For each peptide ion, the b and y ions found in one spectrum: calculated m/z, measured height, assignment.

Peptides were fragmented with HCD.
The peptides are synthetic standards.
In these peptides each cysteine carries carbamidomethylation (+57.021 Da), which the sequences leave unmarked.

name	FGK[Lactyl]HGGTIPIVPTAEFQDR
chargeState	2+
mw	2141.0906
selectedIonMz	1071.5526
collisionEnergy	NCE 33
|| mass || INTENSITY || assignment ||
|| 175.119 || 11 || y1 ||
|| 290.146 || 1 || y2 ||
|| 405.213 || 14 || b3 ||
|| 418.204 || 1 || y3 ||
|| 542.272 || 12 || b4 ||
|| 565.273 || 6 || y4 ||
|| 599.294 || 8 || b5 ||
|| 656.315 || 6 || b6 ||
|| 694.315 || 2 || y5 ||
|| 757.363 || 15 || b7 ||
|| 765.353 || 2 || y6 ||
|| 866.400 || 1 || y7 ||
|| 869.450 || 5 || y16++ ||
|| 870.447 || 20 || b8 ||
|| 963.453 || 42 || y8 ||
|| 967.500 || 1 || b9 ||
|| 1062.521 || 15 || y9 ||
|| 1080.584 || 6 || b10 ||
|| 1175.605 || 3 || y10 ||
|| 1179.652 || 6 || b11 ||
|| 1272.658 || 100 || y11 ||
|| 1385.742 || 11 || y12 ||
|| 1486.790 || 5 || y13 ||
|| 1543.812 || 9 || y14 ||
|| 1600.833 || 23 || y15 ||
|| 1737.892 || 3 || y16 ||

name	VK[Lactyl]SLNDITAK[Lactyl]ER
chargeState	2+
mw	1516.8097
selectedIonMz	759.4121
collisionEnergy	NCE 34
|| mass || INTENSITY || assignment ||
|| 175.119 || 13 || y1 ||
|| 300.192 || 28 || b2 ||
|| 304.162 || 5 || y2 ||
|| 387.224 || 14 || b3 ||
|| 500.308 || 1 || b4 ||
|| 504.278 || 6 || y3 ||
|| 575.315 || 10 || y4 ||
|| 614.351 || 1 || b5 ||
|| 676.362 || 23 || y5 ||
|| 709.878 || 1 || y11++ ||
|| 729.378 || 1 || b6 ||
|| 789.446 || 20 || y6 ||
|| 904.473 || 18 || y7 ||
|| 1018.516 || 34 || y8 ||
|| 1131.600 || 22 || y9 ||
|| 1218.632 || 100 || y10 ||
|| 1418.749 || 3 || y11 ||

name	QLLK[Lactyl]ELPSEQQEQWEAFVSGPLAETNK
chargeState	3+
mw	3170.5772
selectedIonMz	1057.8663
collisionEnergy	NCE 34
|| mass || INTENSITY || assignment ||
|| 147.113 || 19 || y1 ||
|| 242.150 || 18 || b2 ||
|| 261.156 || 18 || y2 ||
|| 355.234 || 28 || b3 ||
|| 362.203 || 34 || y3 ||
|| 491.246 || 36 || y4 ||
|| 555.350 || 12 || b4 ||
|| 562.283 || 31 || y5 ||
|| 675.367 || 7 || y6 ||
|| 684.393 || 29 || b5 ||
|| 772.420 || 31 || y7 ||
|| 797.477 || 51 || b6 ||
|| 829.441 || 72 || y8 ||
|| 916.473 || 100 || y9 ||
|| 1015.542 || 33 || y10 ||
|| 1110.604 || 8 || b9 ||
|| 1162.610 || 38 || y11 ||
|| 1233.647 || 26 || y12 ||
|| 1362.690 || 18 || y13 ||
|| 1623.822 || 7 || b13 ||

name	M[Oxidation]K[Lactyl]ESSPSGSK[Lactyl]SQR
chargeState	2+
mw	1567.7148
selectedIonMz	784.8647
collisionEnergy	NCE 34
|| mass || INTENSITY || assignment ||
|| 175.119 || 7 || y1 ||
|| 303.178 || 3 || y2 ||
|| 348.159 || 48 || b2 ||
|| 390.210 || 12 || y3 ||
|| 459.736 || 5 || y8++ ||
|| 477.201 || 34 || b3 ||
|| 564.233 || 5 || b4 ||
|| 590.326 || 6 || y4 ||
|| 677.358 || 6 || y5 ||
|| 734.379 || 13 || y6 ||
|| 821.411 || 7 || y7 ||
|| 918.464 || 100 || y8 ||
|| 1005.496 || 30 || y9 ||
|| 1092.528 || 64 || y10 ||
|| 1221.571 || 48 || y11 ||

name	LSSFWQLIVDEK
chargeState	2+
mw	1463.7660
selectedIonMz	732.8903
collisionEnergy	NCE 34
|| mass || INTENSITY || assignment ||
|| 147.113 || 34 || y1 ||
|| 201.123 || 45 || b2 ||
|| 276.155 || 55 || y2 ||
|| 288.155 || 8 || b3 ||
|| 391.182 || 49 || y3 ||
|| 490.251 || 80 || y4 ||
|| 603.335 || 66 || y5 ||
|| 716.419 || 67 || y6 ||
|| 749.362 || 12 || b6 ||
|| 844.477 || 67 || y7 ||
|| 1030.557 || 100 || y8 ||
|| 1177.625 || 29 || y9 ||
|| 1264.657 || 23 || y10 ||
|| 1351.689 || 23 || y11 ||

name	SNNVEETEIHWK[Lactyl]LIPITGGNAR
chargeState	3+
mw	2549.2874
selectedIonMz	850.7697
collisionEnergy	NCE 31
|| mass || INTENSITY || assignment ||
|| 175.119 || 54 || y1 ||
|| 202.082 || 71 || b2 ||
|| 246.156 || 2 || y2 ||
|| 316.125 || 41 || b3 ||
|| 360.199 || 1 || y3 ||
|| 393.217 || 20 || y8++ ||
|| 415.194 || 11 || b4 ||
|| 417.220 || 5 || y4 ||
|| 449.759 || 1 || y9++ ||
|| 474.242 || 12 || y5 ||
|| 506.301 || 1 || y10++ ||
|| 544.236 || 6 || b5 ||
|| 575.290 || 19 || y6 ||
|| 688.374 || 7 || y7 ||
|| 699.399 || 1 || y12++ ||
|| 767.928 || 3 || y13++ ||
|| 785.426 || 100 || y8 ||
|| 883.441 || 1 || b14++ ||
|| 888.991 || 1 || y15++ ||
|| 898.510 || 14 || y9 ||
|| 903.369 || 1 || b8 ||
|| 931.968 || 1 || b15++ ||
|| 1004.037 || 4 || y17++ ||
|| 1011.595 || 11 || y10 ||
|| 1016.453 || 2 || b9 ||
|| 1068.558 || 2 || y18++ ||
|| 1096.055 || 1 || b19++ ||
|| 1118.092 || 3 || y19++ ||
|| 1188.595 || 1 || b21++ ||
|| 1211.711 || 6 || y11 ||
|| 1339.591 || 1 || b11 ||
|| 1397.790 || 4 || y12 ||
|| 1534.849 || 1 || y13 ||
|| 1647.933 || 1 || y14 ||
|| 1652.792 || 1 || b13 ||
|| 1765.875 || 1 || b14 ||

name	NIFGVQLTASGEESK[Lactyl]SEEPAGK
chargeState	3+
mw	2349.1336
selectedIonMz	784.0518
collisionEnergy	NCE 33
|| mass || INTENSITY || assignment ||
|| 147.113 || 46 || y1 ||
|| 204.134 || 12 || y2 ||
|| 228.134 || 68 || b2 ||
|| 372.224 || 12 || y4 ||
|| 375.203 || 18 || b3 ||
|| 630.309 || 56 || y6 ||
|| 988.476 || 100 || y19++ ||
|| 1062.011 || 35 || y20++ ||

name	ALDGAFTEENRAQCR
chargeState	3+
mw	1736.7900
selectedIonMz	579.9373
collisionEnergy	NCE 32
|| mass || INTENSITY || assignment ||
|| 175.119 || 13 || y1 ||
|| 185.128 || 34 || b2 ||
|| 300.155 || 9 || b3 ||
|| 357.177 || 3 || b4 ||
|| 402.698 || 5 || y6++ ||
|| 428.214 || 1 || b5 ||
|| 463.208 || 1 || y3 ||
|| 467.220 || 5 || y7++ ||
|| 531.741 || 3 || y8++ ||
|| 534.245 || 5 || y4 ||
|| 582.265 || 18 || y9++ ||
|| 655.799 || 29 || y10++ ||
|| 691.318 || 18 || y11++ ||
|| 702.331 || 1 || b13++ ||
|| 719.828 || 57 || y12++ ||
|| 777.342 || 100 || y13++ ||
|| 833.884 || 6 || y14++ ||

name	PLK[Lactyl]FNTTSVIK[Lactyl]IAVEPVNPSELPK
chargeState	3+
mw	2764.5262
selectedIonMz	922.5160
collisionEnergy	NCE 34
|| mass || INTENSITY || assignment ||
|| 147.113 || 15 || y1 ||
|| 211.144 || 10 || b2 ||
|| 244.166 || 6 || y2 ||
|| 357.250 || 4 || y3 ||
|| 558.329 || 4 || b4 ||
|| 670.377 || 5 || y6 ||
|| 687.387 || 5 || b11++ ||
|| 784.420 || 5 || y7 ||
|| 980.541 || 12 || y9 ||
|| 1060.567 || 4 || b9 ||
|| 1140.628 || 100 || b20++ ||
|| 1173.651 || 10 || b10 ||

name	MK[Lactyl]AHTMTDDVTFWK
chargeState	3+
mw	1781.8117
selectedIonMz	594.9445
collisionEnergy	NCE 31
|| mass || INTENSITY || assignment ||
|| 147.113 || 81 || y1 ||
|| 270.634 || 18 || b4++ ||
|| 321.157 || 81 || b5++ ||
|| 332.164 || 54 || b2 ||
|| 333.192 || 100 || y2 ||
|| 386.678 || 8 || b6++ ||
|| 403.201 || 28 || b3 ||
|| 437.202 || 6 || b7++ ||
|| 480.261 || 27 || y3 ||
|| 494.715 || 21 || b8++ ||
|| 506.243 || 1 || y8++ ||
|| 540.260 || 53 || b4 ||
|| 552.228 || 29 || b9++ ||
|| 581.308 || 90 || y4 ||
|| 641.308 || 44 || b5 ||
|| 652.286 || 10 || b11++ ||
|| 680.377 || 29 || y5 ||
|| 690.816 || 13 || y11++ ||
|| 772.348 || 13 || b6 ||
|| 795.404 || 38 || y6 ||
|| 826.393 || 16 || y13++ ||
|| 873.396 || 3 || b7 ||
|| 910.430 || 26 || y7 ||
|| 988.423 || 11 || b8 ||
|| 1011.478 || 53 || y8 ||
|| 1103.450 || 34 || b9 ||
|| 1142.519 || 11 || y9 ||
|| 1202.518 || 4 || b10 ||
|| 1243.566 || 20 || y10 ||
|| 1303.566 || 5 || b11 ||

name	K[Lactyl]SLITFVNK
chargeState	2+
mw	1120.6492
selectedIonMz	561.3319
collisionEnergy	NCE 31
|| mass || INTENSITY || assignment ||
|| 147.113 || 100 || y1 ||
|| 261.156 || 94 || y2 ||
|| 288.155 || 88 || b2 ||
|| 360.224 || 44 || y3 ||
|| 401.239 || 75 || b3 ||
|| 461.274 || 5 || y8++ ||
|| 507.293 || 24 || y4 ||
|| 608.340 || 49 || y5 ||
|| 615.371 || 5 || b5 ||
|| 721.424 || 46 || y6 ||
|| 762.440 || 6 || b6 ||
|| 834.508 || 48 || y7 ||
|| 861.508 || 1 || b7 ||
|| 921.540 || 39 || y8 ||
|| 975.551 || 1 || b8 ||

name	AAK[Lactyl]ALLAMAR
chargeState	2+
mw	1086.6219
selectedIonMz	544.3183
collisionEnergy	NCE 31
|| mass || INTENSITY || assignment ||
|| 143.081 || 18 || b2 ||
|| 175.119 || 100 || y1 ||
|| 246.156 || 7 || y2 ||
|| 281.163 || 1 || y5++ ||
|| 343.198 || 51 || b3 ||
|| 356.224 || 1 || b7++ ||
|| 377.197 || 12 || y3 ||
|| 414.235 || 12 || b4 ||
|| 448.234 || 21 || y4 ||
|| 473.281 || 16 || y8++ ||
|| 561.318 || 36 || y5 ||
|| 640.403 || 1 || b6 ||
|| 674.402 || 40 || y6 ||
|| 745.439 || 59 || y7 ||
|| 945.555 || 15 || y8 ||
|| 1016.592 || 1 || y9 ||